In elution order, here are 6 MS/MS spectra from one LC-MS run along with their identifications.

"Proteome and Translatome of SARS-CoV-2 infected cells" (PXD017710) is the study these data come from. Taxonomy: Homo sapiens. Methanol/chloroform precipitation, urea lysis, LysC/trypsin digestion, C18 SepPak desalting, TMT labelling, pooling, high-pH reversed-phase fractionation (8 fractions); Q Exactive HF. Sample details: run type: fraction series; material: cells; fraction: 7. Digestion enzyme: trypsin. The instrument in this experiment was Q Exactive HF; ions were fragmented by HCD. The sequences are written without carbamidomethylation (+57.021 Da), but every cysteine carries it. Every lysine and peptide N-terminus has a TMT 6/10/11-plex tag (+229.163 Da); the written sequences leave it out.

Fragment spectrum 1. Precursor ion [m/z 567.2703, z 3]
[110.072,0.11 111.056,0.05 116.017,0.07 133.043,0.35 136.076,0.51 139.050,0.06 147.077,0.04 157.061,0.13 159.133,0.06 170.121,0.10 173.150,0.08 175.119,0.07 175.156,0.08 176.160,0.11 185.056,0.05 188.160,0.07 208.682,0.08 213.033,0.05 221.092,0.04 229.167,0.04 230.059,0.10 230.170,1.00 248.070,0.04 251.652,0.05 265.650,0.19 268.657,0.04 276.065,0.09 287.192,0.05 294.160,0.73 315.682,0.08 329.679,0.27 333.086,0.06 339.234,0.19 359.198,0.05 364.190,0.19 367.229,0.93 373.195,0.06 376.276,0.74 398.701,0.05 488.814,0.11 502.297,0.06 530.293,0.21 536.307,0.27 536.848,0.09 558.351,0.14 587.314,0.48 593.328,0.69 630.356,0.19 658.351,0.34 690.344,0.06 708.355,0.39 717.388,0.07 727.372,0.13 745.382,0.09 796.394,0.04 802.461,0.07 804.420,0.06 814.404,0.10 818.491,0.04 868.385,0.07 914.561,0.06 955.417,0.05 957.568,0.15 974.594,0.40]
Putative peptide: HYGASSCDGCK - 0.99
Theoretical neutral mass: 1698.7860 Da
Fragment annotation:
| m/z | ion |
|---|---|
| 110.07 | imm. H |
| 133.04 | imm. C(cam) |
| 136.08 | imm. Y |
| 221.09 | int YG |
| 230.06 | int SC-H2O |
| 230.17 | whole tag |
| 248.07 | int SC |
| 265.65 | b2++ |
| 268.66 | y2++ |
| 276.07 | int CD |
| 294.16 | b3++ |
| 329.68 | b4++ |
| 333.09 | int CDG |
| 339.23 | a1 |
| 364.19 | b5-H2O++ |
| 367.23 | b1 |
| 373.20 | b5++ |
| 376.28 | y1 |
| 502.30 | a2 |
| 530.29 | b2 |
| 536.31 | y2 |
| 587.31 | b3 |
| 593.33 | y3 |
| 630.36 | a4 |
| 658.35 | b4 |
| 690.34 | y4-H2O |
| 708.36 | y4 |
| 717.39 | a5 |
| 727.37 | b5-H2O |
| 745.38 | b5 |
| 814.40 | b6-H2O |
| 868.39 | y5 |
| 955.42 | y6 |

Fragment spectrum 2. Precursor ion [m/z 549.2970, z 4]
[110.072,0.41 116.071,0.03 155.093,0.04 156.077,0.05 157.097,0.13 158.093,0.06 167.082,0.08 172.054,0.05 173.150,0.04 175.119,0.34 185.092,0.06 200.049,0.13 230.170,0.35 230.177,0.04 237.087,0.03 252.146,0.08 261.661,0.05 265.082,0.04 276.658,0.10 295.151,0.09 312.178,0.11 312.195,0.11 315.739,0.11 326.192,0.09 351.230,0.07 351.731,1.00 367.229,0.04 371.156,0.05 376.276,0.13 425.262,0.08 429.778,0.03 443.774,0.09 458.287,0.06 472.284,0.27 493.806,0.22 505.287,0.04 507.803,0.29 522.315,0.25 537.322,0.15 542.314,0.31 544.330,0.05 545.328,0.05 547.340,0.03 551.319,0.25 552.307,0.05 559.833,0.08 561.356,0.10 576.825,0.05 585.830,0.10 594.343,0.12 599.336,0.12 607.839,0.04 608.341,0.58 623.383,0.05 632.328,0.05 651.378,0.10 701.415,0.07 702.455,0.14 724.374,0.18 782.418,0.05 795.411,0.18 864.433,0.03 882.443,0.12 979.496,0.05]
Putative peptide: KDPSGASNPSADSPLHR - 0.99
Theoretical neutral mass: 2193.1544 Da; Protein: Hepatocyte nuclear factor 3-alpha (FOXA1, P55317)
Fragment annotation:
| m/z | ion |
|---|---|
| 110.07 | imm. H |
| 157.10 | int PS-CO |
| 158.09 | y1-NH3 |
| 167.08 | int PS-H2O |
| 175.12 | y1 |
| 185.09 | int PS |
| 230.17 | whole tag |
| 261.66 | y4++ |
| 295.15 | y2-NH3 |
| 312.18 | y2 |
| 351.73 | b2++ |
| 371.16 | int PSAD |
| 425.26 | y3 |
| 443.77 | b4++ |
| 472.28 | b5++ |
| 505.29 | y4-NH3 |
| 507.80 | b6++ |
| 522.32 | y4 |
| 542.31 | b7-H2O++ |
| 551.32 | b7++ |
| 599.34 | b8-H2O++ |
| 608.34 | b8++ |
| 702.46 | b2 |
| 724.37 | y6 |
| 795.41 | y7 |
| 864.43 | y8-H2O |
| 882.44 | y8 |
| 979.50 | y9 |

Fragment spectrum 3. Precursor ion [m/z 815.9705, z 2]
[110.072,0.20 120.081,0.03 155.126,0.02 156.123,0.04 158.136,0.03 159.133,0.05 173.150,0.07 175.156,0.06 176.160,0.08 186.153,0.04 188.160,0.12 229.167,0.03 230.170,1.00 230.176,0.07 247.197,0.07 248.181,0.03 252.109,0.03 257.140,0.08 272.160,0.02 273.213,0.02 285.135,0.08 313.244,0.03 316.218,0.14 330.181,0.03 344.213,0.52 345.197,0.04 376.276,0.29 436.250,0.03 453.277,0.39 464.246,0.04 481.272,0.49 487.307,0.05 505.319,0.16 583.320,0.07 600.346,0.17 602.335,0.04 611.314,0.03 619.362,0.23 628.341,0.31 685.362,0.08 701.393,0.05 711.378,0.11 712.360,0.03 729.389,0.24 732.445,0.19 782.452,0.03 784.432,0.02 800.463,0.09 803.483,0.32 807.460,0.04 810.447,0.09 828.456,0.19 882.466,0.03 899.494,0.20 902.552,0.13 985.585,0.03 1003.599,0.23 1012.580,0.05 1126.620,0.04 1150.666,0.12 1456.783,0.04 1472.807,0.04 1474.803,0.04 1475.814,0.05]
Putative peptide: NHFTVALNEK - 0.99
Theoretical neutral mass: 1629.9244 Da; Protein: Sulfotransferase 1E1 (SULT1E1, P49888)
Fragment annotation:
| m/z | ion |
|---|---|
| 110.07 | imm. H |
| 120.08 | imm. F |
| 230.17 | whole tag |
| 257.14 | int HF-CO |
| 272.16 | int TVA |
| 285.14 | int HF |
| 316.22 | a1 |
| 344.21 | b1 |
| 376.28 | y1 |
| 453.28 | a2 |
| 464.25 | b2-NH3 |
| 481.27 | b2 |
| 487.31 | y2-H2O |
| 505.32 | y2 |
| 600.35 | a3 |
| 602.34 | y3-NH3 |
| 611.31 | b3-NH3 |
| 619.36 | y3 |
| 628.34 | b3 |
| 701.39 | a4 |
| 711.38 | b4-H2O |
| 712.36 | b4-NH3 |
| 729.39 | b4 |
| 732.45 | y4 |
| 800.46 | a5 |
| 803.48 | y5 |
| 807.46 | prec-NH3++ |
| 810.45 | b5-H2O |
| 828.46 | b5 |
| 882.47 | b6-NH3 |
| 899.49 | b6 |
| 902.55 | y6 |
| 985.59 | y7-H2O |
| 1003.60 | y7 |
| 1012.58 | b7 |
| 1126.62 | b8 |
| 1150.67 | y8 |

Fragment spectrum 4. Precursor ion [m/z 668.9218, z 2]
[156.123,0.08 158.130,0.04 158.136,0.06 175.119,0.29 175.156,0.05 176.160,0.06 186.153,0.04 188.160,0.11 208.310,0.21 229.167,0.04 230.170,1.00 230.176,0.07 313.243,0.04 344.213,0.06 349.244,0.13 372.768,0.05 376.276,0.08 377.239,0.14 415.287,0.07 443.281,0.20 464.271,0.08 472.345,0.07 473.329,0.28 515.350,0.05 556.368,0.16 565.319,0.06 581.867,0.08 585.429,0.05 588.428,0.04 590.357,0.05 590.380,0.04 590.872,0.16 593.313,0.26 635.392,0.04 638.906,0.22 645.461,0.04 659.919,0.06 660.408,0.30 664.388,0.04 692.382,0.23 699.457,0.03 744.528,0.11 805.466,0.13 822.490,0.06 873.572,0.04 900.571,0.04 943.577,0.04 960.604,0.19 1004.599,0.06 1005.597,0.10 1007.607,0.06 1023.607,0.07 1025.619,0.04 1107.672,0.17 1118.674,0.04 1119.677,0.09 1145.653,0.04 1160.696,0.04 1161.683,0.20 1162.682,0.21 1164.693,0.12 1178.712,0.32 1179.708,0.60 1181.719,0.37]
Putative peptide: FSEVLKR - 0.99
Theoretical neutral mass: 1335.8280 Da; Protein: Creatine kinase B-type (CKB, P12277)
Fragment annotation:
| m/z | ion |
|---|---|
| 175.12 | y1 |
| 230.17 | whole tag |
| 349.24 | a1 |
| 372.77 | y4++ |
| 377.24 | b1 |
| 464.27 | b2 |
| 515.35 | y2-NH3 |
| 565.32 | a3 |
| 581.87 | b6++ |
| 593.31 | b3 |
| 645.46 | y3 |
| 659.92 | prec-H2O++ |
| 660.41 | prec-NH3++ |
| 664.39 | a4 |
| 692.38 | b4 |
| 699.46 | int EVLK |
| 744.53 | y4 |
| 805.47 | b5 |
| 873.57 | y5 |
| 943.58 | y6-NH3 |
| 960.60 | y6 |

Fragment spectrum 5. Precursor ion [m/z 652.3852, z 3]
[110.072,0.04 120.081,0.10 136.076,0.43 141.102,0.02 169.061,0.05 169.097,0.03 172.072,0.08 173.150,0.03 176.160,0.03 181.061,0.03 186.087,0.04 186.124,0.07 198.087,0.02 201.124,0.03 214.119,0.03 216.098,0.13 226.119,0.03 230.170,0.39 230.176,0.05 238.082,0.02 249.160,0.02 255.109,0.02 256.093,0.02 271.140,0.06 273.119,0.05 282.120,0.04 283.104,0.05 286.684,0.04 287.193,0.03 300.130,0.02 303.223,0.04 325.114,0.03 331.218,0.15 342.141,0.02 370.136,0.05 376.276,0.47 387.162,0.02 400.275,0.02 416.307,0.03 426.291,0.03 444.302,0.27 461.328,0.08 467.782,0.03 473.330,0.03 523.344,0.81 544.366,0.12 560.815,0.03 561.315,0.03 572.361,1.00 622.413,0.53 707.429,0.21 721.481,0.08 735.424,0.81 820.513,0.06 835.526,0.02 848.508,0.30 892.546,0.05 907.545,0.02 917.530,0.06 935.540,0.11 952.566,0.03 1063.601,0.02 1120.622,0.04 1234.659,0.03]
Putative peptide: TLQYLSQGNVVFK - 0.99
Theoretical neutral mass: 1954.1293 Da; Protein: Small ribosomal subunit protein mS25 (MRPS25, P82663)
Fragment annotation:
| m/z | ion |
|---|---|
| 120.08 | imm. F |
| 136.08 | imm. Y |
| 172.07 | int GN |
| 186.09 | int QG |
| 186.12 | int NV-CO |
| 198.09 | int SQ-H2O |
| 201.12 | int LS |
| 214.12 | int NV |
| 216.10 | int SQ |
| 230.17 | whole tag |
| 255.11 | int SQG-H2O |
| 271.14 | int GNV |
| 273.12 | int SQG |
| 300.13 | int QGN |
| 303.22 | a1 |
| 331.22 | b1 |
| 376.28 | y1 |
| 387.16 | int SQGN |
| 416.31 | a2 |
| 426.29 | b2-H2O |
| 444.30 | b2 |
| 523.34 | y2 |
| 544.37 | a3 |
| 572.36 | b3 |
| 622.41 | y3 |
| 707.43 | a4 |
| 721.48 | y4 |
| 735.42 | b4 |
| 820.51 | a5 |
| 835.53 | y5 |
| 848.51 | b5 |
| 892.55 | y6 |
| 907.55 | a6 |
| 917.53 | b6-H2O |
| 935.54 | b6 |
| 1063.60 | b7 |
| 1120.62 | b8 |
| 1234.66 | b9 |

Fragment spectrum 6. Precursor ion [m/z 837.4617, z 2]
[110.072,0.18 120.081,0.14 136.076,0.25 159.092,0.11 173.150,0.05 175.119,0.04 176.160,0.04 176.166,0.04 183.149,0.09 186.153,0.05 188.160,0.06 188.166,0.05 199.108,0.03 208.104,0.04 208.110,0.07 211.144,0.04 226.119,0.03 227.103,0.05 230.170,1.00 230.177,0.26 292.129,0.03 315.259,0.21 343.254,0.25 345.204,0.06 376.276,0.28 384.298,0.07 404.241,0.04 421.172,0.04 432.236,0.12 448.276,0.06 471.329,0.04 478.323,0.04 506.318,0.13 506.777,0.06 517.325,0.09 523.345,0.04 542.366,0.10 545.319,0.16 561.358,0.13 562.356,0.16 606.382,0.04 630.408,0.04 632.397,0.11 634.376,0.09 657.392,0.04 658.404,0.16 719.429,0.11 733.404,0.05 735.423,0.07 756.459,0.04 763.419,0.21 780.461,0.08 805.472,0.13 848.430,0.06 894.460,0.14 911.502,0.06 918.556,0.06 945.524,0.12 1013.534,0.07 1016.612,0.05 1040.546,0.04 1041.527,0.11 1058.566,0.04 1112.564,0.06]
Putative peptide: LYQEMFAWK - 0.99
Theoretical neutral mass: 1672.9053 Da; Protein: Cytoplasmic dynein 1 heavy chain 1 (DYNC1H1, Q14204)
Fragment annotation:
| m/z | ion |
|---|---|
| 120.08 | imm. F |
| 136.08 | imm. Y |
| 159.09 | imm. W |
| 230.17 | whole tag |
| 315.26 | a1 |
| 343.25 | b1 |
| 376.28 | y1 |
| 421.17 | int YQE |
| 478.32 | a2 |
| 506.32 | b2 |
| 562.36 | y2 |
| 606.38 | a3 |
| 634.38 | b3 |
| 735.42 | a4 |
| 763.42 | b4 |
| 780.46 | y4 |
| 894.46 | b5 |
| 911.50 | y5 |
| 1013.53 | a6 |
| 1040.55 | y6 |
| 1041.53 | b6 |
| 1112.56 | b7 |